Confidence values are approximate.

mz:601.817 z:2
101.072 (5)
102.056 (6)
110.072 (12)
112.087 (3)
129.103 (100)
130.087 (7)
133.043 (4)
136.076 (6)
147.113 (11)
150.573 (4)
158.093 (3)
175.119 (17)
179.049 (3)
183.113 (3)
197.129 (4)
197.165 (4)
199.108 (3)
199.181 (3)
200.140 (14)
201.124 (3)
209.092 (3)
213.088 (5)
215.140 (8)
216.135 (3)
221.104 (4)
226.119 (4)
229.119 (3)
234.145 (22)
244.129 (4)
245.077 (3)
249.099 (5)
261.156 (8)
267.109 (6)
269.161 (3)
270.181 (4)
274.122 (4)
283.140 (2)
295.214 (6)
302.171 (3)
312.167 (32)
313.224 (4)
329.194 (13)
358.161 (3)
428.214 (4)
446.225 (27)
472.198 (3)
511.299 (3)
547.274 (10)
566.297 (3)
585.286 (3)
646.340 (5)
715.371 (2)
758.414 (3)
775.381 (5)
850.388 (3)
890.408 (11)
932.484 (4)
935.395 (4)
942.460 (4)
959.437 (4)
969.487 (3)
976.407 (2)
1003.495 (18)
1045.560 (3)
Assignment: AKLDEVTPDSK
Chance of being right: 0.99
Competing matches: none found
Modified residues: none
Formula: C51H87N13O20
Calculated monoisotopic mass: 1201.6190 Da
Cleavages seen: 9 of 10
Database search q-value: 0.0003
Protein: Nesprin-1-like (LOC116308019, A0A6P8J3K3)
Residues: 8773-8783
Neutral mass: 1201.619 Da
Peak labels:
129.103 → y1-H2O
446.225 → y4
234.145 → y2
1003.495 → y9
200.140 → b2
890.408 → y8
147.113 → y1
547.274 → y5
130.087 → y1-NH3
102.056 → E immonium
295.214 → b3-H2O
775.381 → y7
646.340 → y6
428.214 → y4-H2O
313.224 → b3
216.135 → y2-H2O
566.297 → y10^2
969.487 → b9
183.113 → b2-NH3
358.161 → internal-LDE

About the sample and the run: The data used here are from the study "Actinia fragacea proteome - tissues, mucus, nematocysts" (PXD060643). Species of origin: Actinia fragacea. Digested with trypsin. Data were collected with HCD fragmentation on Q Exactive HF.